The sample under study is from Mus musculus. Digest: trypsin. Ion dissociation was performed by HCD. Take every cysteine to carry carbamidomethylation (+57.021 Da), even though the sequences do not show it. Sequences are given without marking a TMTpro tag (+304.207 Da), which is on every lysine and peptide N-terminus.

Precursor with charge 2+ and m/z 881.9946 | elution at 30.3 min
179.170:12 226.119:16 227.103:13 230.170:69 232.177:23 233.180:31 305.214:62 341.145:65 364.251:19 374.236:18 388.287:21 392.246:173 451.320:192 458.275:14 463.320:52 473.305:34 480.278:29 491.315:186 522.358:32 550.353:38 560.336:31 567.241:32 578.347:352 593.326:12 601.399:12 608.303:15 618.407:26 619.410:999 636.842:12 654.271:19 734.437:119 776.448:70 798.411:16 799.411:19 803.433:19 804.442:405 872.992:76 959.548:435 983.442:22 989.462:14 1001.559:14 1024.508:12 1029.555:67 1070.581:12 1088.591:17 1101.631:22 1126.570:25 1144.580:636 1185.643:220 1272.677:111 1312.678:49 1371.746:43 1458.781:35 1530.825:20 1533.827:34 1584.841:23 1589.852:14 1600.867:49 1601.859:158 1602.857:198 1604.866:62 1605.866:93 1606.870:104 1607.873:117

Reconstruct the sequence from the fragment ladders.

Since the precursor at m/z 881.9946 has charge 2+, its neutral mass is 1761.975 Da.

Reading the y ions from the C-terminus, with water plus a proton (19.018) as the start:
y1 451.320: +432.302 = K(+304.21)
y2 522.358: +71.038 = A
y3 619.410: +97.052 = P
y4 734.437: +115.027 = D
y6 959.548: +225.111 = a gap, perhaps P + Q
y7 1088.591: +129.043 = E
y8 1185.643: +97.052 = P
y9 1272.677: +87.034 = S
y10 1371.746: +99.069 = V
Step from the final y ion to the whole peptide (MH+): 391.24 = S with the terminal +304.21

Take a proton (1.007) as the start and read the b series from the N-terminus:
b1 392.246: +391.239 = S with the terminal +304.21
b2 491.315: +99.069 = V
b3 578.347: +87.032 = S
b5 804.442: +226.095 = a gap, perhaps E + P
b7 1029.555: +225.113 = a gap, perhaps P + Q
b8 1144.580: +115.025 = D
b10 1312.678: +168.098 = a gap, perhaps A + P
Taking water and the last b ion from MH+ leaves 432.29 = K(+304.21)

Together the steps give SVSPE[225.113 Da]DPAK, with each open stretch written as its mass.

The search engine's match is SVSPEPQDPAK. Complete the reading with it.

Gap 225.113 -> PQ (225.111)
The whole peptide comes to 1761.976 Da, against 1761.975 measured.

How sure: 0.99
Annotated peaks: 226.119 is PQ internal, 227.103 is PE internal, 305.214 is whole tag, 341.145 is PQD internal, 364.251 is a1, 392.246 is b1, 451.320 is y1, 463.320 is a2, 473.305 is b2-H2O, 480.278 is y6^2+, 491.315 is b2, 522.358 is y2, 550.353 is a3, 560.336 is b3-H2O, 567.241 is PEPQD internal, 578.347 is b3, 593.326 is y8^2+, 601.399 is y3-H2O, 619.410 is y3, 636.842 is y9^2+, 734.437 is y4, 776.448 is a5, 804.442 is b5, 872.992 is prec-H2O^2+, 959.548 is y6, 1001.559 is a7, 1029.555 is b7, 1070.581 is y7-H2O, 1088.591 is y7, 1126.570 is b8-H2O, 1144.580 is b8, 1185.643 is y8, 1272.677 is y9, 1312.678 is b10, 1371.746 is y10